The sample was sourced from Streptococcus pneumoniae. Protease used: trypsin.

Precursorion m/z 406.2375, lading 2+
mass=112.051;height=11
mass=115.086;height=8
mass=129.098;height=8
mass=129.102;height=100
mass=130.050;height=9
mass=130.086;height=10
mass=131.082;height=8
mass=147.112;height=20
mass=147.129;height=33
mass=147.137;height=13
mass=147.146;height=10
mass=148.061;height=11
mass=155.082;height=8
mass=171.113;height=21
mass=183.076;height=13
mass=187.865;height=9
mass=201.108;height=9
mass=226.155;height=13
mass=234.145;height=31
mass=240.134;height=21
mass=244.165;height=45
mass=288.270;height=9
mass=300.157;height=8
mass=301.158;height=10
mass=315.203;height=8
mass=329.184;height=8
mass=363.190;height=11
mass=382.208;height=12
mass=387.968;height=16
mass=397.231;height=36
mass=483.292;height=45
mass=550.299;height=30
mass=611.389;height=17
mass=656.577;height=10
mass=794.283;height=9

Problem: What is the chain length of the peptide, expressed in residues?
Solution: It has 8 residues.

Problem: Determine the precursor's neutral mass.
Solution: 810.460 Da = 2 × (m/z − 1.00728).

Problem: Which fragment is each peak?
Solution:
mz,ion
147.11,y1
244.17,y2
315.20,y3
483.29,y5
611.39,y6
329.18,b3
129.10,y1-H2O
130.09,y1-NH3
226.16,y2-H2O
183.08,b2-H2O
240.13,b5-H2O++
550.30,b6-H2O
397.23,prec-H2O++

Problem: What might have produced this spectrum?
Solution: EAKPAAPK - 0.99

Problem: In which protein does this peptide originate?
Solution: Translation initiation factor IF-2 (infB, Q97S57), residues 59 to 66.

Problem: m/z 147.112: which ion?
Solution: For m/z 147.112, the assignment is y1: the last residue (K), charge 1+.